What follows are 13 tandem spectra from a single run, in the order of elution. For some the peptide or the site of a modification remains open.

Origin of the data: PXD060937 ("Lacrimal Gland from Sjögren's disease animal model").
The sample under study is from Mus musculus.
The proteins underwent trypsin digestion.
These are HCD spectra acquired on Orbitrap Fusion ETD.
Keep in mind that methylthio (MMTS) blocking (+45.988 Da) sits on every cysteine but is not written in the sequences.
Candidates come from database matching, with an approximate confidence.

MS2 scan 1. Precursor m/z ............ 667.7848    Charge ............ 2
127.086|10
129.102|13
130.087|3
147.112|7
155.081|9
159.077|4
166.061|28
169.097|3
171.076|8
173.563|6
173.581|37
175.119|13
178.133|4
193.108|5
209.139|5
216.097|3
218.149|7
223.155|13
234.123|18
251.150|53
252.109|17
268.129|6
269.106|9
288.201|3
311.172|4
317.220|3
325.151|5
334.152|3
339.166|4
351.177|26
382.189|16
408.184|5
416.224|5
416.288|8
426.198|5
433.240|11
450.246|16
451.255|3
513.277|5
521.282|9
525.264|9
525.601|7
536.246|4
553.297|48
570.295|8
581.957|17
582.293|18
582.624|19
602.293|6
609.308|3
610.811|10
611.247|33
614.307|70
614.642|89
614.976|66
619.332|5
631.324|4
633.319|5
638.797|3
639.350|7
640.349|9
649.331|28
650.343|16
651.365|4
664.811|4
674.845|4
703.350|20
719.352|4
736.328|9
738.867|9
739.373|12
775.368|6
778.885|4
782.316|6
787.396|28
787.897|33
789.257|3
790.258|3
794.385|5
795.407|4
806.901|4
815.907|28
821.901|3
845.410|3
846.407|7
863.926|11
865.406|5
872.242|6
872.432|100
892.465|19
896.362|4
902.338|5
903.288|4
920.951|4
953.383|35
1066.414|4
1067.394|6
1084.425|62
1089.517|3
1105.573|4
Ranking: {"IHMGNCAENTAK": "99%"}
Mods: only the fixed ones | Molecular formula: C52H87N17O18S3 | Bonds covered: 9 of 11
Marked peaks: 1084.425 (y10); 251.150 (b2); 953.383 (y9); 611.247 (y11(2+)); 382.189 (b3); 223.155 (a2); 129.102 (y1-H2O); 433.240 (y4); 218.149 (y2); 147.112 (y1); 1067.394 (y10-NH3); 782.316 (y7); 902.338 (b8); 633.319 (y6); 1066.414 (y10-H2O); 896.362 (y8); 130.087 (y1-NH3)

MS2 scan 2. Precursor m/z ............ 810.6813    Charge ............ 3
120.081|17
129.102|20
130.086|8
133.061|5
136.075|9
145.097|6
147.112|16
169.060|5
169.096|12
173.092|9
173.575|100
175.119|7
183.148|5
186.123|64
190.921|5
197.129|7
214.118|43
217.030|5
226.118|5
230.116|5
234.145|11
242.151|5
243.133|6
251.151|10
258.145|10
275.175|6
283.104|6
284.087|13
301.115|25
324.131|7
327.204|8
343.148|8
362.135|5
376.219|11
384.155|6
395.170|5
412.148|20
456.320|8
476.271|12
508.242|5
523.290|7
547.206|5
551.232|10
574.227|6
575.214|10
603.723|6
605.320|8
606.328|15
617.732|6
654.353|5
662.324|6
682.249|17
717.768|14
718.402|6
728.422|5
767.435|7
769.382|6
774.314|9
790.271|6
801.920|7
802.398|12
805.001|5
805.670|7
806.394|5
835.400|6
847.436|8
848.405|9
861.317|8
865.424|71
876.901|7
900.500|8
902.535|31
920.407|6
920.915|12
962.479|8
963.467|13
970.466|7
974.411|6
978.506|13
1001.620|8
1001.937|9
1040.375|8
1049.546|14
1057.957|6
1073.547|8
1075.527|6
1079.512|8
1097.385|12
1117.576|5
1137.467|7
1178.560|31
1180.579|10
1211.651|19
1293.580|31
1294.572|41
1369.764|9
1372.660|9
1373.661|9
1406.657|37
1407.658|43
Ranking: {"QGDQYSCMVGHEALPMNFTQK": "90%"}
Mods: only the fixed ones | Molecular formula: C102H156N28O33S4 | Bonds covered: 9 of 20
Marked peaks: 865.424 (y7); 301.115 (b3); 412.148 (b4-NH3); 129.102 (y1-H2O); 120.081 (imm(F)); 682.249 (b12-H2O(2+)); 147.112 (y1); 1049.546 (y9); 717.768 (b13-H2O(2+)); 978.506 (y8); 284.087 (b3-NH3); 1097.385 (b10-H2O); 376.219 (y3); 575.214 (b5-NH3); 258.145 (y2-NH3); 1373.661 (y12 iso1); 1372.660 (y12); 136.075 (imm(Y)); 848.405 (y7-NH3); 774.314 (b14-H2O(2+)); 130.086 (y1-NH3); 1040.375 (b9-H2O); 324.131 (int GHE); 523.290 (y4); 574.227 (b5-H2O); 275.175 (y2); 283.104 (b3-H2O); 617.732 (b11-H2O(2+)); 169.060 (b2-NH3); 805.001 (p-NH3(3+)); 395.170 (int GHEA)
Further peaks fit a co-eluting peptide: NVLDSEDEIEELSK/2 at m/z 810.39, with 214.118 (b2); 234.145 (y2); 327.204 (b3); 476.271 (y4); 718.402 (y6); 847.436 (y7); 1406.657 (y12)

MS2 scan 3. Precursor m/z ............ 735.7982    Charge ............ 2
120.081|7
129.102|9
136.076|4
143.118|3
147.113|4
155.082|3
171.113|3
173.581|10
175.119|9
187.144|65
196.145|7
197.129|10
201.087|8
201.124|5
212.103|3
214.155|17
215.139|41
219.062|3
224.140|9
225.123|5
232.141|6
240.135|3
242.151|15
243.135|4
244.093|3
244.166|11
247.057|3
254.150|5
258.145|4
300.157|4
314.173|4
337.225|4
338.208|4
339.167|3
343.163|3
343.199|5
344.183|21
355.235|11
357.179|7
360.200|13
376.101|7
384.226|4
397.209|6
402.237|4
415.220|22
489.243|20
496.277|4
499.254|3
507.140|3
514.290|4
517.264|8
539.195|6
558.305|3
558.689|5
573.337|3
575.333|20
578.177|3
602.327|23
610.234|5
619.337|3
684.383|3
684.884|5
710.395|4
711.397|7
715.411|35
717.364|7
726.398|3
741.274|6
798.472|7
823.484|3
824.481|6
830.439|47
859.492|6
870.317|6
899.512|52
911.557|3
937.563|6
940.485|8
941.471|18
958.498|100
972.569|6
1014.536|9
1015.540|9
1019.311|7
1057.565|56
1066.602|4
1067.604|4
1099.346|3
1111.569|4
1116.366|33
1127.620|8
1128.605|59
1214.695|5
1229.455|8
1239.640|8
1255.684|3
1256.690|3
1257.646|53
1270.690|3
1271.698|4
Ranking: {"QLLPCEMACNEK": "90%"}
Mods: only the fixed ones | Molecular formula: C58H99N15O19S5 | Bonds covered: 8 of 11
Marked peaks: 1116.366 (y9); 214.155 (a2); 242.151 (b2); 355.235 (b3); 129.102 (y1-H2O); 224.140 (b2-H2O); 1229.455 (y10); 1019.311 (y8); 741.274 (y6); 539.195 (y4); 870.317 (y7); 610.234 (y5); 225.123 (b2-NH3); 558.689 (y9(2+)); 337.225 (b3-H2O); 258.145 (y2-H2O); 338.208 (b3-NH3); 147.113 (y1); 1099.346 (y9-NH3)

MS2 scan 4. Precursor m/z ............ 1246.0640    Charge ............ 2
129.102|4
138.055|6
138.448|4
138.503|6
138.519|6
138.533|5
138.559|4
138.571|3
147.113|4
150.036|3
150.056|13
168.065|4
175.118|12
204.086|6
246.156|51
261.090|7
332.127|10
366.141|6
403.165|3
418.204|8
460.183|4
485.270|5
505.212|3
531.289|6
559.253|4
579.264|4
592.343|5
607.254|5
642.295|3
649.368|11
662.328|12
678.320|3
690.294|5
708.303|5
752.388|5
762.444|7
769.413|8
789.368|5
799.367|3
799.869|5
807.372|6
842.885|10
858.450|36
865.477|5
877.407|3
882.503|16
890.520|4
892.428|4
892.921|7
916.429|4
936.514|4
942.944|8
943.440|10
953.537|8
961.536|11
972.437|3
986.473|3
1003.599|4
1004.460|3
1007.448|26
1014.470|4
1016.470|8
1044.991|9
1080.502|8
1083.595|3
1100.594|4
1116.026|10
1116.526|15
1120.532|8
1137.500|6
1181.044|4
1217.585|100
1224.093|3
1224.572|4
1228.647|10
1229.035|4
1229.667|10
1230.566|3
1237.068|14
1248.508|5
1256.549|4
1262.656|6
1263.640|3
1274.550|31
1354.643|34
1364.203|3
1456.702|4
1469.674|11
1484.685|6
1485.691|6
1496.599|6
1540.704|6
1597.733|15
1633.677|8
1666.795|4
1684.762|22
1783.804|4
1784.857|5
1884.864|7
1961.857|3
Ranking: {"MEAAGFTVSGADHPICPVMLGDAR": "99%"}
Mods: only the fixed ones | Molecular formula: C105H167N29O33S4 | Bonds covered: 20 of 23
Marked peaks: 1217.585 (y11); 246.156 (y2); 858.450 (y8); 1354.643 (y12); 1274.550 (b13); 1007.448 (y9); 1684.762 (y16); 1116.526 (y22(2+) iso1); 1597.733 (y15); 1237.068 (p-H2O(2+)); 175.118 (y1); 662.328 (y6); 1469.674 (y13); 842.885 (y16(2+)); 943.440 (y18(2+) iso1); 332.127 (b3); 1116.026 (y22(2+)); 1044.991 (y20(2+)); 1016.470 (y19(2+)); 418.204 (y4); 1080.502 (y21(2+)); 1633.677 (b16); 1120.532 (y10); 942.944 (y18(2+)); 261.090 (b2); 1884.864 (y18); 1137.500 (b12); 1485.691 (b15 iso1); 531.289 (y5); 1484.685 (b15); 807.372 (b8); 1540.704 (y14); 789.368 (b8-H2O); 690.294 (b7-H2O); 607.254 (b6); 708.303 (b7); 799.869 (y15(2+) iso1); 460.183 (b5); 892.428 (y17(2+)); 579.264 (a6); 1256.549 (b13-H2O); 403.165 (b4); 799.367 (y15(2+)); 1004.460 (b11-H2O)

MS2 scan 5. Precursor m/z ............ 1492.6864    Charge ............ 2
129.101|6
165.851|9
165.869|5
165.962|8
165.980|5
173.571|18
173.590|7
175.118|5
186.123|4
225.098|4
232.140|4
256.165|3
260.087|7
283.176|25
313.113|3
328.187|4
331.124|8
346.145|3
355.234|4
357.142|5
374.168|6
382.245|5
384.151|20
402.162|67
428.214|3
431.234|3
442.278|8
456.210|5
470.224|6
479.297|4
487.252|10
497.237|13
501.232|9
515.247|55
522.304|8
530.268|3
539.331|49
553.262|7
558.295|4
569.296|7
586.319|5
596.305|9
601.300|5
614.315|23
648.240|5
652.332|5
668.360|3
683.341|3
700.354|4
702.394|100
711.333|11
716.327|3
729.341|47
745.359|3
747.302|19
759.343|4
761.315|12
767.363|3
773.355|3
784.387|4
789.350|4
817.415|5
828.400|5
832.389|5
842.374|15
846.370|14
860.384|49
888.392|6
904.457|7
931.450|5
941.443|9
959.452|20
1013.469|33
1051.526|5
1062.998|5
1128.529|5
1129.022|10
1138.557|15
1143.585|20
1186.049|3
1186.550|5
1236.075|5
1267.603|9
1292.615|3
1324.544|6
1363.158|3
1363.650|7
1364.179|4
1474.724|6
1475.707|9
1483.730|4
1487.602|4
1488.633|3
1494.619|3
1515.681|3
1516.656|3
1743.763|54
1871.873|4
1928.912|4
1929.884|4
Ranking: {"SGDAAIVDMVPGKPMCVESFSDYPPLGR": "99%"}
Mods: only the fixed ones | Molecular formula: C129H202N32O41S4 | Bonds covered: 21 of 27
Marked peaks: 702.394 (y6); 402.162 (b5); 515.247 (b6); 1743.763 (y15); 860.384 (b9); 539.331 (y5); 729.341 (b8); 1013.469 (y18(2+)); 283.176 (int PGK); 614.315 (b7); 959.452 (b10); 384.151 (b5-H2O); 1138.557 (y10); 842.374 (b9-H2O); 497.237 (b6-H2O); 711.333 (b8-H2O); 1129.022 (y20(2+) iso1); 487.252 (a6); 941.443 (b10-H2O); 1267.603 (y11); 596.305 (b7-H2O); 442.278 (y4); 522.304 (y5-NH3); 331.124 (b4); 1363.650 (y25(2+) iso1); 260.087 (b3); 904.457 (y8); 374.168 (a5); 382.245 (int VPGK); 1186.550 (y21(2+) iso1); 175.118 (y1); 832.389 (a9); 1062.998 (y19(2+)); 586.319 (a7); 1051.526 (y9); 817.415 (y7); 1128.529 (y20(2+)); 232.140 (y2); 186.123 (int GK); 355.234 (int AAIV); 328.187 (int IVD); 1871.873 (y16); 313.113 (b4-H2O); 346.145 (int VDM); 256.165 (int AAI); 1515.681 (y13); 1186.049 (y21(2+)); 1363.158 (y25(2+))

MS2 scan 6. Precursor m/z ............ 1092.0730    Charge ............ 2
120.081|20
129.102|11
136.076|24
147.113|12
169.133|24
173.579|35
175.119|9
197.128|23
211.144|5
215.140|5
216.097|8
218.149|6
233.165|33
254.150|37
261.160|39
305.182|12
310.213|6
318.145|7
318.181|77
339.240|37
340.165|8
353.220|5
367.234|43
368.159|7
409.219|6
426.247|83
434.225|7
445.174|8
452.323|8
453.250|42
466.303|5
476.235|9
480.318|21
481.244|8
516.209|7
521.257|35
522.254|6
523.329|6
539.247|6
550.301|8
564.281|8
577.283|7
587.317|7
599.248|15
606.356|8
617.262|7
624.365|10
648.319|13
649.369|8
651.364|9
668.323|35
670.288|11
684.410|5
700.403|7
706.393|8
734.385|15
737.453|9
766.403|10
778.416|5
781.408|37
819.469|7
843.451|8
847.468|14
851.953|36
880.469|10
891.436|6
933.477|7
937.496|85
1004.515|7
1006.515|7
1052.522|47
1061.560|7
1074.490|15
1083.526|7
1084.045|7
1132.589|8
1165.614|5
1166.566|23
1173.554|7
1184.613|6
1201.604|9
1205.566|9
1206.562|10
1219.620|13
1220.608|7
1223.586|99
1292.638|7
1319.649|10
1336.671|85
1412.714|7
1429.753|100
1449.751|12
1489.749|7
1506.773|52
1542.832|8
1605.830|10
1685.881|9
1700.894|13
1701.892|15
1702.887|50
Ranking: {"IFGYPVGIIGNNGVLFSESAK with an M+1 precursor": "90%"}
Mods: none | Molecular formula: C102H156N24O29 | Bonds covered: 14 of 20
Marked peaks: 937.496 (y9); 318.181 (b3); 367.234 (int PVGI); 453.250 (a4); 261.160 (b2); 254.150 (int PVG); 781.408 (y7); 668.323 (y6); 521.257 (y5); 233.165 (a2); 136.076 (imm(Y)); 480.318 (int PVGII); 120.081 (imm(F)); 734.385 (b7); 847.468 (b8); 147.113 (y1); 305.182 (y3); 129.102 (y1-H2O); 1206.562 (y12-NH3 iso1); 880.469 (y8); 1205.566 (y12-NH3); 481.244 (b4); 706.393 (a7); 368.159 (int FGY); 819.469 (a8); 434.225 (y4); 318.145 (int GYP); 218.149 (y2)
Further peaks fit a co-eluting peptide: LTLGVGTLPLSANFNFIPPGR/2 at m/z 1092.61, with 175.119 (y1); 215.140 (b2); 426.247 (y4); 1132.589 (y10); 1219.620 (y11); 1429.753 (y13); 1542.832 (y14)

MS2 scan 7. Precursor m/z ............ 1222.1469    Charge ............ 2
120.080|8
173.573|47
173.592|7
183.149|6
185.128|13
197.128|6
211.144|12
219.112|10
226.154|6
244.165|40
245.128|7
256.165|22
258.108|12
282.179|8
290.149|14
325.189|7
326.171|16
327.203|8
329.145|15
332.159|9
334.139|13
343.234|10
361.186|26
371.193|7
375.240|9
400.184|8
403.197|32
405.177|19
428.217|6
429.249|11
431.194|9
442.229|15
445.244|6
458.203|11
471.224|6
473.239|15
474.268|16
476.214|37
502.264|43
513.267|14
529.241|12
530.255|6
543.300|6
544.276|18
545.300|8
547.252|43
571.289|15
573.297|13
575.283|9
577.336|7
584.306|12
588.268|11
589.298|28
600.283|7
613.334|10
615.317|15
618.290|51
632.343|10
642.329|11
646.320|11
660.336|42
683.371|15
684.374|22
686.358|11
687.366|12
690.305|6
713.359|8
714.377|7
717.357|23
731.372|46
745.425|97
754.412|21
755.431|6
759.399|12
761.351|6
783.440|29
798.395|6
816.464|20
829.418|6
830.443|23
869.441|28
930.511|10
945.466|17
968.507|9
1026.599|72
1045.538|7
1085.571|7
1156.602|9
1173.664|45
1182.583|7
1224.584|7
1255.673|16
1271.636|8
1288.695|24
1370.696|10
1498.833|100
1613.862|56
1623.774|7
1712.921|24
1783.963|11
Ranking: {"IAAFADAAVDPIDFPLAPAYAVPK": "99%"}
Mods: none | Molecular formula: C117H175N25O32 | Bonds covered: 16 of 23
Marked peaks: 1498.833 (y14); 745.425 (y7); 1026.599 (y10); 1613.862 (y15); 731.372 (b8); 1173.664 (y11); 502.264 (int PAYAV); 660.336 (b7); 244.165 (y2); 403.197 (int APAY); 589.298 (b6); 361.186 (int AAFA); 1288.695 (y12); 1712.921 (y16); 830.443 (b9); 256.165 (b3); 816.464 (y8); 405.177 (int AFAD); 945.466 (b10); 326.171 (int DPI); 474.268 (b5); 473.239 (int PIDF); 329.145 (int ADAA); 571.289 (b6-H2O); 290.149 (int AAF); 334.139 (int FAD); 185.128 (b2); 211.144 (int PI); 258.108 (int ADA); 429.249 (int FPLA); 1783.963 (y17); 642.329 (b7-H2O); 632.343 (a7); 219.112 (int AF); 343.234 (y3); 613.334 (int PLAPAY); 1156.602 (y23-H2O(2+)); 332.159 (int PAY); 713.359 (b8-H2O); 120.080 (imm(F)); 282.179 (int PLA); 245.128 (int FP); 1085.571 (y21-H2O(2+)); 577.336 (y5); 183.149 (int PI-CO); 197.128 (int VP); 226.154 (y2-H2O)

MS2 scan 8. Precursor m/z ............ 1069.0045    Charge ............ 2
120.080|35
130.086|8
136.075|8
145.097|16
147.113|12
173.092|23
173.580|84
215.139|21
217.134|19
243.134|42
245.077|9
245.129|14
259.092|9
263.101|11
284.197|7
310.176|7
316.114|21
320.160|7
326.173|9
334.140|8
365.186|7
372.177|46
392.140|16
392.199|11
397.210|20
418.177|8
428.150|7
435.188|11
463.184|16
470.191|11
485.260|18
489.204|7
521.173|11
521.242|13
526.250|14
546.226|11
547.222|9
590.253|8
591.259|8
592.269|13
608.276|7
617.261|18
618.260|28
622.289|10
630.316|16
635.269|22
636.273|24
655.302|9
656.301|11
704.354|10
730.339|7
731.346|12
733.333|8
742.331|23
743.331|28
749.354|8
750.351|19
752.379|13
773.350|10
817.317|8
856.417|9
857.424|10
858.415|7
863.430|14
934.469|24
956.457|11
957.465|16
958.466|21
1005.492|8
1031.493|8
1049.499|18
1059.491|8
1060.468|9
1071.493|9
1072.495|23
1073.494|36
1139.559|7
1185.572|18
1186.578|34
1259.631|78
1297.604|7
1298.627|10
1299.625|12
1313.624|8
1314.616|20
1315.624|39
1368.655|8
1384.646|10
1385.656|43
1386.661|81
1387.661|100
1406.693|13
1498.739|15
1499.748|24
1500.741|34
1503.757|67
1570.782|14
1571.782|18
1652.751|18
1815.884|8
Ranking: {"LEELCPFPLDALQQEMSK": "99%"}
Mods: only the fixed ones | Molecular formula: C93H149N21O30S3 | Bonds covered: 13 of 17
Marked peaks: 1387.661 (b12); 1259.631 (y11); 1503.757 (y13); 372.177 (b3); 243.134 (b2); 120.080 (imm(F)); 934.469 (y8); 215.139 (a2); 397.210 (int PLDA); 750.351 (y6); 485.260 (b4); 1652.751 (y14); 1049.499 (y9); 630.316 (y11(2+)); 863.430 (y7); 752.379 (y13(2+)); 1406.693 (y12); 147.113 (y1); 521.173 (int EELC); 622.289 (y5); 326.173 (int PLD); 1031.493 (y9-H2O); 130.086 (y1-NH3); 365.186 (y3)

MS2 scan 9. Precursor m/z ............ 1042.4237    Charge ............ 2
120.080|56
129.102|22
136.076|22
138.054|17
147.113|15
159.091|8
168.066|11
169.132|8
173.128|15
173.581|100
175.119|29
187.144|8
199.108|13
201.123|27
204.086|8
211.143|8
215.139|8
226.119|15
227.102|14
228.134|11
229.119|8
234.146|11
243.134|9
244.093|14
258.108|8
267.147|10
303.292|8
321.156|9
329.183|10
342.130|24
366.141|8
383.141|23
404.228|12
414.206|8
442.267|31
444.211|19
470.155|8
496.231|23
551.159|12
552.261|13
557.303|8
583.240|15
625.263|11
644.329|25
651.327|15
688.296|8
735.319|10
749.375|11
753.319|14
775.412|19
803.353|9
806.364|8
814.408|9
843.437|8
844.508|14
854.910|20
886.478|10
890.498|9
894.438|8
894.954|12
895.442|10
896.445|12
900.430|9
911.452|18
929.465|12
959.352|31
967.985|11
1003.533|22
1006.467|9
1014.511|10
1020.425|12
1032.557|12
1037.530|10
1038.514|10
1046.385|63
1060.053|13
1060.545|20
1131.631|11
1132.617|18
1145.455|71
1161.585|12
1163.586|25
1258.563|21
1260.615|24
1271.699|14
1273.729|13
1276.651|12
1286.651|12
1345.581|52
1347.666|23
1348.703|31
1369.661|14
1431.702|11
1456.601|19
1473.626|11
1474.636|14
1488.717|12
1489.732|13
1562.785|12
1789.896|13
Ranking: {"LCGSGFQSIVSGCQEICSK": "99%"}
Mods: only the fixed ones | Molecular formula: C83H138N22O28S6 | Bonds covered: 11 of 18
Marked peaks: 1145.455 (y10); 1046.385 (y9); 120.080 (imm(F)); 1345.581 (y12); 959.352 (y8); 383.141 (y3); 496.231 (y4); 129.102 (y1-H2O); 1456.601 (y13-NH3); 147.113 (y1); 753.319 (y6); 1474.636 (y13 iso1); 234.146 (y2); 625.263 (y5); 1473.626 (y13); 329.183 (int QSI); 735.319 (y6-H2O)

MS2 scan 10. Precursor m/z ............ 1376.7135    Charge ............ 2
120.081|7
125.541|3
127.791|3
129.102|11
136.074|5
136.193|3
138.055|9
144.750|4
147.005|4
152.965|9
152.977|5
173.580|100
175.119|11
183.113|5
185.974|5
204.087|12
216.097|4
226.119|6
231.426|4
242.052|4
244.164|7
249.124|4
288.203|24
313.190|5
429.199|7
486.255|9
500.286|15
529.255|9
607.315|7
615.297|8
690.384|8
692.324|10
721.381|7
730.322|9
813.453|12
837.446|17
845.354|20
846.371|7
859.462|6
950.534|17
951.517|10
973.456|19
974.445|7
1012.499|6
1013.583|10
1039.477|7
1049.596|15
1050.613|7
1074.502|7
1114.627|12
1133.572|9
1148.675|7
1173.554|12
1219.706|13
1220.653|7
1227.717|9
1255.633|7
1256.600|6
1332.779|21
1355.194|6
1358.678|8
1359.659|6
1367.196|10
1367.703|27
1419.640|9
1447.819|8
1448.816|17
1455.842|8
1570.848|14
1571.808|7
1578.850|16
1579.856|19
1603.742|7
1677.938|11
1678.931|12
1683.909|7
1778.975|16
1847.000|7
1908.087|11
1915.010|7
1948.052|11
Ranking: {"ALQTDYITYIDDLLTSINAKPDLR": "90%"}
Mods: none | Molecular formula: C123H198N30O41 | Bonds covered: 15 of 23
Marked peaks: 1367.703 (p-H2O(2+)); 288.203 (y2); 500.286 (y4); 1570.848 (y14); 813.453 (y7); 1114.627 (y10); 175.119 (y1); 1948.052 (y17); 692.324 (b6); 1013.583 (y9); 1227.717 (y11); 529.255 (b5); 1455.842 (y13); 1847.000 (y16); 1220.653 (y21(2+)); 1683.909 (y15); 313.190 (b3); 136.074 (imm(Y))
Further peaks fit a co-eluting peptide: IKEDEDDKTVMDLAVVLFETATLR/2 at m/z 1376.21, with 486.255 (b4); 615.297 (b5); 690.384 (y6); 837.446 (y7); 845.354 (b7); 950.534 (y8); 973.456 (b8); 1074.502 (b9); 1148.675 (y10); 1219.706 (y11); 1419.640 (b12); 1447.819 (y13); 1677.938 (y15); 1778.975 (y16)

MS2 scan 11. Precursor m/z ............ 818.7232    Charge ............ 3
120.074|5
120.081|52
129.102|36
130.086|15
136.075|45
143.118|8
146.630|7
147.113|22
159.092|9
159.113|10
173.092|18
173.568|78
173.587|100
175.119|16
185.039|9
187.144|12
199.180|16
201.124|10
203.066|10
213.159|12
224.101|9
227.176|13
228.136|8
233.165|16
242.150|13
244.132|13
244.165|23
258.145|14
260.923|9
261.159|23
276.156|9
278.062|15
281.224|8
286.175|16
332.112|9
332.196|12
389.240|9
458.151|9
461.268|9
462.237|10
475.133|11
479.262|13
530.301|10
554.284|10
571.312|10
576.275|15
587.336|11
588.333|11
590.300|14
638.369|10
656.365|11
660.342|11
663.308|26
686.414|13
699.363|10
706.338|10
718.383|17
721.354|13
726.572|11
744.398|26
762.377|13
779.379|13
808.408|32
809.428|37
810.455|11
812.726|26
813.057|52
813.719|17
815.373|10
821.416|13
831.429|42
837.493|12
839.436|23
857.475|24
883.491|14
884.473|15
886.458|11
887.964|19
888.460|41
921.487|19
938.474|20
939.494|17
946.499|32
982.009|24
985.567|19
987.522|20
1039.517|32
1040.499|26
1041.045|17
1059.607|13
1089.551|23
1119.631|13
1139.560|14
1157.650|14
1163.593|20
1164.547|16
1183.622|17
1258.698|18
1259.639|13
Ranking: {"QCVDSTLTEEDKIHATTFIEK": "99%"}
Mods: only the fixed ones | Molecular formula: C104H168N26O38S2 | Bonds covered: 12 of 20
Marked peaks: 120.081 (imm(F)); 813.057 (p-NH3(3+)); 831.429 (y14(2+)); 809.428 (y7); 129.102 (y1-H2O); 1039.517 (y18(2+)); 946.499 (y8); 812.726 (p-H2O(3+)); 982.009 (y17(2+)); 147.113 (y1); 938.474 (y16(2+)); 887.964 (y15(2+)); 278.062 (b2); 130.086 (y1-NH3); 258.145 (y2-H2O); 475.133 (b4-NH3); 530.301 (y9(2+)); 276.156 (y2); 389.240 (y3)

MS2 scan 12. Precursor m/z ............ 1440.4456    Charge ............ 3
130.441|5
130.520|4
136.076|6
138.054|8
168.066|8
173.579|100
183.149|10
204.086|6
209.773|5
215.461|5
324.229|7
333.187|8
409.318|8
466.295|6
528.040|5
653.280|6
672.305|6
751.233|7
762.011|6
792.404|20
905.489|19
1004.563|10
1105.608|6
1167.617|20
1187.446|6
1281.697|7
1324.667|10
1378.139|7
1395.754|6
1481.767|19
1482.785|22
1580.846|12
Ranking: {"GQYNTYPIKLFYTSNIPIILQSALVSNLYVISQMLSAR": "60%", "other": "40%"}
Marked peaks: 1167.617 (y10); 792.404 (y7); 1481.767 (y13); 905.489 (y8); 1580.846 (y14); 1004.563 (y9); 333.187 (y3); 324.229 (int IPI); 136.076 (imm(Y))

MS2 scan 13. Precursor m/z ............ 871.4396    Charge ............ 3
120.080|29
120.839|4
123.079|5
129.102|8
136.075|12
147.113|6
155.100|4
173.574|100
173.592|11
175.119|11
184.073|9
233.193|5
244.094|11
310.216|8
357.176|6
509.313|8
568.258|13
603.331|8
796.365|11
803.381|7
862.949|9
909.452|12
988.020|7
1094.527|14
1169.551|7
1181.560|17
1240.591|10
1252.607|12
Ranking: {"LTLLSAQSLGASSMASGQIEVFMDR": "90%"}
Mods: none | Molecular formula: C111H186N30O38S2 | Bonds covered: 7 of 24
Marked peaks: 120.080 (imm(F)); 1181.560 (y10); 1094.527 (y9); 568.258 (y4); 1252.607 (y11); 909.452 (y7); 175.119 (y1); 796.365 (y6); 310.216 (b3-H2O)